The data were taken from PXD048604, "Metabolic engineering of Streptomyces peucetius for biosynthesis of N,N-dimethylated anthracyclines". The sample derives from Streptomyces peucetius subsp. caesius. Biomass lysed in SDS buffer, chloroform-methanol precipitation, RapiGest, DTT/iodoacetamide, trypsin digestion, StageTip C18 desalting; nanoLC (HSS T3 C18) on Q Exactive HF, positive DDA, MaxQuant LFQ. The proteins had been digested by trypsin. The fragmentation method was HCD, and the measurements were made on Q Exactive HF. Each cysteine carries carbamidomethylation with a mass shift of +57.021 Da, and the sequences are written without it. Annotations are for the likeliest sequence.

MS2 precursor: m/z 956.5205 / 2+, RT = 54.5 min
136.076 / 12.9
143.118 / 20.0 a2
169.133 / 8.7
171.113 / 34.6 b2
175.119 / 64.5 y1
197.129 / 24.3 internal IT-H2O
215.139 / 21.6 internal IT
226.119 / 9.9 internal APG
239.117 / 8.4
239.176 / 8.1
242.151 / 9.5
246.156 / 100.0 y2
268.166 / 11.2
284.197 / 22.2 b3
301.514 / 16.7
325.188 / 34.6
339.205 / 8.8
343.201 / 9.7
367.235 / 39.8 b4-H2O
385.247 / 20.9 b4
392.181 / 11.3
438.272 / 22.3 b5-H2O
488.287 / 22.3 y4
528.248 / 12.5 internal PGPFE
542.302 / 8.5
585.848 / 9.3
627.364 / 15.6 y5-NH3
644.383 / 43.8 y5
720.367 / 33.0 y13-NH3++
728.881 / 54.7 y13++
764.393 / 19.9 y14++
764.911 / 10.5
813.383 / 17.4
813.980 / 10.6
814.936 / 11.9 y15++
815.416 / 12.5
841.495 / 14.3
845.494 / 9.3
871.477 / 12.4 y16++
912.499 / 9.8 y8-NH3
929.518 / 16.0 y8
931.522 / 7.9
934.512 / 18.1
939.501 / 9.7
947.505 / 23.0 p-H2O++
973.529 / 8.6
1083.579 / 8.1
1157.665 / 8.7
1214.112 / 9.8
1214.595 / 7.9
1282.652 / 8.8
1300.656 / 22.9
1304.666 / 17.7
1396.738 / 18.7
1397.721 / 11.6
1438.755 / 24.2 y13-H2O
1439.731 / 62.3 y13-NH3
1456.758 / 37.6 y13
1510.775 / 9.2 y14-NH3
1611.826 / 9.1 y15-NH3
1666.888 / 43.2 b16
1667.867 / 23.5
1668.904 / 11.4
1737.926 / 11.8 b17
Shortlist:
  AVITAPGPFEGLDRLEAR (0.99)
Modifications: none
Formula: C85H138N24O26
Monoisotopic mass: 1911.0214 Da
Error: +2.6 ppm
Explained intensity: 67%
Backbone bonds with an ion: 9 of 17
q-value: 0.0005